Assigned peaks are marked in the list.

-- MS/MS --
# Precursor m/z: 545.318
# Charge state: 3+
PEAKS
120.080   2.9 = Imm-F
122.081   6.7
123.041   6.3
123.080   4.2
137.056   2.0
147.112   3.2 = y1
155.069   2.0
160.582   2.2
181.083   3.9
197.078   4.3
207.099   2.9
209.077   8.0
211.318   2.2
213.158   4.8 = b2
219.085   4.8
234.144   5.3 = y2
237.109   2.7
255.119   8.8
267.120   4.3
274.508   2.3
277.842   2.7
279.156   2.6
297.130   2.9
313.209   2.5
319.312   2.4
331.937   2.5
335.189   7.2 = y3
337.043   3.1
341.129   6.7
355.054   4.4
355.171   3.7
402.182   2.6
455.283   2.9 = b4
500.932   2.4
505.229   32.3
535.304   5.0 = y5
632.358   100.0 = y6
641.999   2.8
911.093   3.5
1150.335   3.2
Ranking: {"VLELFSSLLPSITSK": 0.99}
Formula: C76H128N16O23 | Intensity explained: 47% | Stretches of unproven order: V1-L2, E3-L4, F5-L9, S11-I12

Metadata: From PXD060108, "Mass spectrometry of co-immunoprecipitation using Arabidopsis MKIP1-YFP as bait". The sample derives from Arabidopsis thaliana. Protease: trypsin. The instrument was Q Exactive. Peaks come from MaxQuant's processed lists, in which most multiply charged fragments are given as 1+.